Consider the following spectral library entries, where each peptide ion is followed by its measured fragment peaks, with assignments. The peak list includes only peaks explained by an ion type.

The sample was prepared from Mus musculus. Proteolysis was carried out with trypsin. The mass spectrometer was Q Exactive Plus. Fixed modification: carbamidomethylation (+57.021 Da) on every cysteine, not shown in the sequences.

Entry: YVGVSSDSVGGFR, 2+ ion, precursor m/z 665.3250
(1166.578, 241) y12 | (1067.508, 7699) y11 | (1010.480, 666) y10 | (911.419, 7021) y9 | (893.401, 202) y9-H2O
(824.386, 1985) y8 | (737.354, 740) y7 | (622.330, 2678) y6 | (535.298, 260) y5 | (436.230, 1097) y4
(320.159, 3632) b3 | (263.138, 3740) b2 | (244.129, 258) int. GVS | (235.143, 9452) a2 | (226.117, 253) int. GVS-H2O
(175.119, 1566) y1 | (157.097, 746) int. VG | (136.075, 9999) immonium Y | (129.112, 236) immonium R | (129.102, 2946) int. VG-CO
(120.081, 1009) immonium F
Match confidence: confident, 99%